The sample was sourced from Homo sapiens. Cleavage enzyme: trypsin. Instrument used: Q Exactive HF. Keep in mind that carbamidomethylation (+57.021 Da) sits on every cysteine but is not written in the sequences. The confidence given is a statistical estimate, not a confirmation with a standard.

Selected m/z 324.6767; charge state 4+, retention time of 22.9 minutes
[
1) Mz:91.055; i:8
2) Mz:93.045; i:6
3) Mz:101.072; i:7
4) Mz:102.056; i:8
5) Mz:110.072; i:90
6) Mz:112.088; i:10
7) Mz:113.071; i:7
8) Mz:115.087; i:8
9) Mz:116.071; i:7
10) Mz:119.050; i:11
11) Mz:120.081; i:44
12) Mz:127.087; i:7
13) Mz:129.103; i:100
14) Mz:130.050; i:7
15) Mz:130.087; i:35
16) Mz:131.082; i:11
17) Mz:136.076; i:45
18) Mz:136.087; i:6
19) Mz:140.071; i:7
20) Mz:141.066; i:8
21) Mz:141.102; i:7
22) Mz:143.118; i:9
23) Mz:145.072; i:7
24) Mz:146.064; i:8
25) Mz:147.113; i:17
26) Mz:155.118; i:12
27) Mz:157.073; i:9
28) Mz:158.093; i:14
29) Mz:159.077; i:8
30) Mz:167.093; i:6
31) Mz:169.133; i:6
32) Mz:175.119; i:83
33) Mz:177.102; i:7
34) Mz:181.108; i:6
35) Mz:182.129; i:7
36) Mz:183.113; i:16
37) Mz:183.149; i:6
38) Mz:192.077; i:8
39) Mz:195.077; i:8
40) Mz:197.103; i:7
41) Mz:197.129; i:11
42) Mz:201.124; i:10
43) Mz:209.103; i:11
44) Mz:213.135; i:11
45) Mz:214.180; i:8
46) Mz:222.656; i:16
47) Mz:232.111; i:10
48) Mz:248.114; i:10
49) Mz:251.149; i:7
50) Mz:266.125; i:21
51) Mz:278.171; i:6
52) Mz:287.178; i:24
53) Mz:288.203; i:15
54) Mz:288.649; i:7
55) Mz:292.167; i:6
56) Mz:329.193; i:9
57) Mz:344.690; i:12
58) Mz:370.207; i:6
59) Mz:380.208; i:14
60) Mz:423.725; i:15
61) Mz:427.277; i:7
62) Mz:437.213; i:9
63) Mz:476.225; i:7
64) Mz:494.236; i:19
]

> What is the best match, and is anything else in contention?
GAHLASADELRR
Match probability: 99%

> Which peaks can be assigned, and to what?
101.072 = a2, 102.056 = imm. E, 110.072 = imm. H, 112.088 = imm. R-NH3, 158.093 = y1-NH3, 175.119 = y1, 222.656 = y3 2+, 248.114 = b3-H2O, 266.125 = b3, 278.171 = y4-H2O 2+, 287.178 = y4 2+, 344.690 = y5 2+, 380.208 = y6 2+, 423.725 = y7 2+, 427.277 = y3-NH3

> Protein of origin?
Sushi domain-containing protein 5 (SUSD5, O60279), residues 65 to 76.

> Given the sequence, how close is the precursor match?
The error is +2.7 ppm relative to the theoretical m/z of 324.6758.